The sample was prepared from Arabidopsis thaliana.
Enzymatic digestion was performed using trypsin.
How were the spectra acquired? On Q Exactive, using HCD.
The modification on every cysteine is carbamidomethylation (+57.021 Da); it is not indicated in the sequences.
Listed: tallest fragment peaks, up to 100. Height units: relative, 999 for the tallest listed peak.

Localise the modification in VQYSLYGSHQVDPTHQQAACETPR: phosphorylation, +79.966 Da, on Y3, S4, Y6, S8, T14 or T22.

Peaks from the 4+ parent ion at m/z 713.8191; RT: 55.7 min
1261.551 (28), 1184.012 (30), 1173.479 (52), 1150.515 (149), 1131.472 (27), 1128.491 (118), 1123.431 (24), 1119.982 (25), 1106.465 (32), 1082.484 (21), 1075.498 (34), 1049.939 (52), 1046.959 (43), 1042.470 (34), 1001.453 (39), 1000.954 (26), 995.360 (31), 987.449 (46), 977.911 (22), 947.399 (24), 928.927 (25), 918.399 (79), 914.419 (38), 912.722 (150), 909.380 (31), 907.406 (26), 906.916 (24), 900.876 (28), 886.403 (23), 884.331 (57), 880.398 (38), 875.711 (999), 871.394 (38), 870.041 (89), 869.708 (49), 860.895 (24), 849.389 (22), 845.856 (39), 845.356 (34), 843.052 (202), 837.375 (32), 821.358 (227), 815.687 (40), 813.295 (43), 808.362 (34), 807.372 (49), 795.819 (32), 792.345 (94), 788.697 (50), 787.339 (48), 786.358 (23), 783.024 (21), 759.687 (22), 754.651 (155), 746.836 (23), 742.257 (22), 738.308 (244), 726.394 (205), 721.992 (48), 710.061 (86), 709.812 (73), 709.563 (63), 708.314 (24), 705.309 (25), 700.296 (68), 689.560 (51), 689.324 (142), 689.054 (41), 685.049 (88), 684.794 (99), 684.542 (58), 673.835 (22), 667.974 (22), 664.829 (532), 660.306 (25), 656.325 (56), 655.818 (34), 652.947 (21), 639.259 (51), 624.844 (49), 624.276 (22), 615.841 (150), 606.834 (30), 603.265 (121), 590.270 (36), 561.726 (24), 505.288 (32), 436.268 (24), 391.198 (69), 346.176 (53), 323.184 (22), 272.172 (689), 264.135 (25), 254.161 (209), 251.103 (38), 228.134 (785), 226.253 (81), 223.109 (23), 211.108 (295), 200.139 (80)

The site of modification is T22; the peptide is VQYSLYGSHQVDPTHQQAACET(ph)PR. For y10++ at 639.259, y6+ at 813.295 and y7+ at 884.331, T22 gives a match and placement on T14 gives none. Placement on T22 fits y10++ at 639.259, y12++ at 738.308 and y7+ at 884.331; placement on S8 does not. The ion evidence from y18+++ at 700.296, y12++ at 738.308 and y7+ at 884.331 matches a modified T22 and not a modification on Y6.

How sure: 99%
Peaks accounted for:
200.139,a2+
211.108,b2-NH3+
223.109,int. YS-CO
228.134,b2+
251.103,int. YS
254.161,y2-H2O+
272.172,y2+
391.198,b3+
561.726,y9-H2O++
590.270,y10-H3PO4++
639.259,y10++
689.054,y23++++
689.324,b12++
700.296,y18+++
709.563,precursor-NH3++++
709.812,precursor-NH3++++ isotope
710.061,precursor-NH3++++ 2nd isotope
738.308,y12++
742.257,y5+
746.836,y13-H3PO4++
754.651,y19+++
786.358,y7-H3PO4+
792.345,y20+++
795.819,y13++
813.295,y6+
821.358,y21+++
845.356,y14++
845.856,y14++ isotope
875.711,y22+++
884.331,y7+
900.876,y15-NH3++
909.380,y15++
914.419,y8-H3PO4+
918.399,y23+++
928.927,y16-H3PO4++
977.911,y16++
995.360,y8-NH3+
1000.954,y18-H3PO4++
1001.453,y18-H3PO4++ isotope
1042.470,y9-H3PO4+
1049.939,y18++
1082.484,y19-H3PO4++
1123.431,y9-NH3+
1131.472,y19++